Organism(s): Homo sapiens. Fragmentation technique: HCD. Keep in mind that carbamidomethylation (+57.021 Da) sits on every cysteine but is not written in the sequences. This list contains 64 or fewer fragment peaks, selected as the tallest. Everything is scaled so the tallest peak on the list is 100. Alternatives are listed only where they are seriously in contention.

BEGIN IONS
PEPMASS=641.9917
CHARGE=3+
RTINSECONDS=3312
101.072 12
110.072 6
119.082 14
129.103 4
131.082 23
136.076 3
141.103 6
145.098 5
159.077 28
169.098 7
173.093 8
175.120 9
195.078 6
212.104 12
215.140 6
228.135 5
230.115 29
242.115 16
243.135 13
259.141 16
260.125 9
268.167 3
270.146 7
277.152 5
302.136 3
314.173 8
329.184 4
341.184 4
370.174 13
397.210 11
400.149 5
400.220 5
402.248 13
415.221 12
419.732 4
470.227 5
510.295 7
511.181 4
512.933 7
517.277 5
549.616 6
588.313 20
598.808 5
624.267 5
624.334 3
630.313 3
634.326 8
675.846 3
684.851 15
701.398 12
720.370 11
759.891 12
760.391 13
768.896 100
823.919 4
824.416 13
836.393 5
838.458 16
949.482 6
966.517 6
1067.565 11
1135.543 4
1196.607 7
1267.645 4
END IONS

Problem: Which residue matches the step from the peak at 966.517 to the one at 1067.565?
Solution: That is a gap of 101.048, so it matches threonine (T) (residue mass 101.048).

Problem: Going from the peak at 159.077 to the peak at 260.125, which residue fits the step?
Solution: Gap: 101.048 | Match: threonine (T) | Residue mass: 101.048

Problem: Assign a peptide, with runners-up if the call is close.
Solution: SATQPATAETQHIADQVR, 99%

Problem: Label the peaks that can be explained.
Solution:
m/z 768.896: y14^2
m/z 230.115: int. TQ
m/z 159.077: b2
m/z 131.082: a2
m/z 588.313: y5
m/z 259.141: y4^2
m/z 242.115: b3-H2O
m/z 838.458: y7
m/z 684.851: y12^2
m/z 760.391: y14-H2O^2+i
m/z 370.174: b4-H2O
m/z 824.416: y15-NH3^2
m/z 402.248: y3
m/z 701.398: y6
m/z 212.104: int. TQ-H2O
m/z 101.072: Imm-Q
m/z 759.891: y14-H2O^2
m/z 720.370: y13^2
m/z 1067.565: y9
m/z 175.120: y1
m/z 260.125: b3
m/z 634.326: y11^2
m/z 173.093: int. AT
m/z 1196.607: y10
m/z 169.098: int. PA
m/z 270.146: int. PAT
m/z 110.072: Imm-H
m/z 966.517: y8
m/z 949.482: y8-NH3
m/z 141.103: int. PA-CO
m/z 470.227: int. PATAE
m/z 228.135: int. QV
m/z 517.277: y4
m/z 145.098: int. AT-CO
m/z 598.808: y10^2
m/z 823.919: y15-H2O^2
m/z 1267.645: y11
m/z 341.184: int. PATA
m/z 419.732: y7^2
m/z 302.136: int. TAE
m/z 675.846: y12-H2O^2